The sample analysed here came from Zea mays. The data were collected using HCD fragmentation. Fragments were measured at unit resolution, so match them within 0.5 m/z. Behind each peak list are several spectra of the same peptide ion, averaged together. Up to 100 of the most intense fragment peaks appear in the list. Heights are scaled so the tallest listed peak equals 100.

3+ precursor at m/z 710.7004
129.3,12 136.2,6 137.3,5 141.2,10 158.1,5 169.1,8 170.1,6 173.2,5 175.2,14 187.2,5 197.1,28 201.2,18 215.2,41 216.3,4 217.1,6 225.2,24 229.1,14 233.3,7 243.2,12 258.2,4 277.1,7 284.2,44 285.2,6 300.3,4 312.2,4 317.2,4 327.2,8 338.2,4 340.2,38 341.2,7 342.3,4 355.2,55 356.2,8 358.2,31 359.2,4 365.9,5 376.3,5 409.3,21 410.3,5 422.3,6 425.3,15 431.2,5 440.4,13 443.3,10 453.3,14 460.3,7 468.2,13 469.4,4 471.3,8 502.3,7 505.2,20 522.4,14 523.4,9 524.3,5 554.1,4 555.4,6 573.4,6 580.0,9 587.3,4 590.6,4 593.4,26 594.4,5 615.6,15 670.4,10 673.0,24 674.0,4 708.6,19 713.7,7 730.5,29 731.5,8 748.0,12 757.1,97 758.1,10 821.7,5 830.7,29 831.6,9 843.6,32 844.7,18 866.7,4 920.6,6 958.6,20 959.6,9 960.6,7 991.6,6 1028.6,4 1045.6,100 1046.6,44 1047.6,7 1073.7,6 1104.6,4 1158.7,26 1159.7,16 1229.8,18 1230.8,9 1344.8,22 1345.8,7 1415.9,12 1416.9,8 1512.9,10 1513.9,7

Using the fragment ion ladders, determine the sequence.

The neutral mass calculated from the precursor m/z 710.7004 and charge 3+ is 2129.079 Da.

With water plus a proton (19.018) as the starting point, the y ladder from the C-terminus reads:
y1 175.2: +156.2 = R
y2 338.2: +163.0 = Y
y3 409.3: +71.1 = A
y4 522.4: +113.1 = L/I
y5 593.4: +71.0 = A
y6 730.5: +137.1 = H
y7 843.6: +113.1 = L/I
y8 958.6: +115.0 = D
y9 1045.6: +87.0 = S
y10 1158.7: +113.1 = L/I
y11 1229.8: +71.1 = A
y12 1344.8: +115.0 = D
y13 1415.9: +71.1 = A
y14 1512.9: +97.0 = P
Spacing between the final y ion and MH+: 617.2 = residues left unassigned

b ions in order from the N-terminus, measured from a proton (1.007):
b2 243.2: +242.2 = maybe E + L/I, or K/Q + N; order not shown
b3 358.2: +115.0 = D
b4 471.3: +113.1 = L/I

Between the cleavages of b 471.3 and y 1512.9, by the precursor mass: 146.9 = F

From these steps alone: [242.2]DLFPADALSDLHALAYR. I and L are not distinguished.

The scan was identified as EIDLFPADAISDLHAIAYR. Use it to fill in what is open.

242.2 = EI (calculated 242.127)
Calculated mass 2129.079 Da; observed 2129.079 Da.

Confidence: 0.99
Fragment ions: imm Y (136.2) | y1 (175.2) | a2 (215.2) | b2-H2O (225.2) | b2 (243.2) | y2 (338.2) | b3-H2O (340.2) | b3 (358.2) | b3 iso1 (359.2) | y6++ (365.9) | y3 (409.3) | y3 iso1 (410.3) | y7++ (422.3) | b4-H2O (453.3) | b4 (471.3) | y14+++ (505.2) | y4 (522.4) | y10++ (580.0) | y5 (593.4) | y5 iso1 (594.4) | y11++ (615.6) | y12++ (673.0) | y13++ (708.6) | y6 (730.5) | y6 iso1 (731.5) | y14-H2O++ (748.0) | y14++ (757.1) | y15++ (830.7) | y7 (843.6) | y7 iso1 (844.7) | y8 (958.6) | y8 iso1 (959.6) | y9-NH3 (1028.6) | y9 (1045.6) | y9 iso1 (1046.6) | y10 (1158.7) | y10 iso1 (1159.7) | y11 (1229.8) | y11 iso1 (1230.8) | y12 (1344.8) | y12 iso1 (1345.8) | y13 (1415.9) | y13 iso1 (1416.9) | y14 (1512.9) | y14 iso1 (1513.9)